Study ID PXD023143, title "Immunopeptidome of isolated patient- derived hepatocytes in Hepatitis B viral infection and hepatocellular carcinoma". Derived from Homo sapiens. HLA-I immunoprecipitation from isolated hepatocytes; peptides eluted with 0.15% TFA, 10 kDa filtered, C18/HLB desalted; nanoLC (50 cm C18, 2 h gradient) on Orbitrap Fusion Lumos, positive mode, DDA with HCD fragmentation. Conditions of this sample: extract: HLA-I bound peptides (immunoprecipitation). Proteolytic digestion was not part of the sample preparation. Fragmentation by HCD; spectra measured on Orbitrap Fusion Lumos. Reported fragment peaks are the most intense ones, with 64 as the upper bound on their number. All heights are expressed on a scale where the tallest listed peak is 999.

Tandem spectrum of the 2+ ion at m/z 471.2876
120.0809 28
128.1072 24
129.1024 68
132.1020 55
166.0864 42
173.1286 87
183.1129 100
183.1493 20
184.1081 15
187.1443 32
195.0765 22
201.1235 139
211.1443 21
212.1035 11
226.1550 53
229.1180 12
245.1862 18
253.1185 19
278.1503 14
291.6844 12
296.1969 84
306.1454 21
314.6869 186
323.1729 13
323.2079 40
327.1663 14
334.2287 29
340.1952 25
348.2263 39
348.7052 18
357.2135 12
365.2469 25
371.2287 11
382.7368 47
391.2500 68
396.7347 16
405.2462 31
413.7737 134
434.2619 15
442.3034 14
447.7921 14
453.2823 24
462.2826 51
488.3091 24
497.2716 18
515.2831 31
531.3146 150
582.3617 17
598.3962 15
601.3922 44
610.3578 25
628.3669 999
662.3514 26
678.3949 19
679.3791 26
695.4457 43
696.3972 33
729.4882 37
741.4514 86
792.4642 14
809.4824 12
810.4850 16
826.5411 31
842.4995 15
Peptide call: VTIPPKSSL
How sure: 0.99
Modified residues: none
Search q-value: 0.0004
Protein's organism: Homo sapiens
Peaks accounted for: 132.1020 [y1], 173.1286 [a2], 183.1129 [b2-H2O], 183.1493 [int(IP-CO)], 201.1235 [b2], 211.1443 [int(IP)], 226.1550 [int(PK)], 296.1969 [b3-H2O], 314.6869 [y6²⁺], 323.2079 [int(PPK)], 371.2287 [y7²⁺], 396.7347 [b8-H2O²⁺], 434.2619 [y4], 462.2826 [precursor-H2O²⁺], 497.2716 [int(PPKSS)], 531.3146 [y5], 610.3578 [y6-H2O], 628.3669 [y6], 741.4514 [y7], 792.4642 [b8-H2O], 842.4995 [y8]